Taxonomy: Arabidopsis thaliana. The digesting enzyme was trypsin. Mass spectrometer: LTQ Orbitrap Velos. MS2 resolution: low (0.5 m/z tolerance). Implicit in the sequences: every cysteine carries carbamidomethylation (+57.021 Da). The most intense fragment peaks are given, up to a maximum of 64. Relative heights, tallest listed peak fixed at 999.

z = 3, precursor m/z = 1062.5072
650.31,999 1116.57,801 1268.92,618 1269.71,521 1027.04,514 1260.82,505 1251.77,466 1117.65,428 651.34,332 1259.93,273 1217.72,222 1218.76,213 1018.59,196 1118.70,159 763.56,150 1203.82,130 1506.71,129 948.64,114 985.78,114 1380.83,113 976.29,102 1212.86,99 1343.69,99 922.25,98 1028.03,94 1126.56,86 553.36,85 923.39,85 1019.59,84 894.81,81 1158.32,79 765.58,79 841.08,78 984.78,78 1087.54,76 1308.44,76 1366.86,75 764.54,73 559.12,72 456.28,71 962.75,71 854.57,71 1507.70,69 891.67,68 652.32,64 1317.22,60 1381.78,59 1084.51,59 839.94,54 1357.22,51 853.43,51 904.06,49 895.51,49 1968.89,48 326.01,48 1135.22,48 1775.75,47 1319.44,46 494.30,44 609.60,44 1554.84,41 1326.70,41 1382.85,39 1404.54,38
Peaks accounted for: 650.31 (y6); 1116.57 (y11); 1268.92 (b23^2); 1117.65 (y11 M+1); 651.34 (y6 M+1); 1259.93 (b23-H2O^2); 1217.72 (y12); 1218.76 (y12 M+1); 763.56 (y7); 1203.82 (b22-NH3^2); 1506.71 (b13); 948.64 (y9); 1380.83 (y13); 976.29 (b17-H2O^2 or b17-NH3^2); 1343.69 (b12); 922.25 (y17^2); 553.36 (y5); 1019.59 (y10); 894.81 (b16-H2O^2 or b16-NH3^2); 1158.32 (y21-H2O^2); 1087.54 (b10); 764.54 (y7 M+1); 559.12 (y11^2); 456.28 (y4); 1507.70 (b13 M+1); 891.67 (y8); 1317.22 (b24^2); 1381.78 (y13 M+1); 853.43 (b8); 1968.89 (b17); 609.60 (y12^2); 1326.70 (b12-NH3)
Best candidate: TVHDASNQSFQQYGNQYTPAGQLPPPPSR
Probability: 0.99
Lower-ranked matches: nothing close
Modifications: none
Calculated mass: 3184.4962 Da
Precursor mass error: +1.1 ppm
Bonds covered: 14 of 28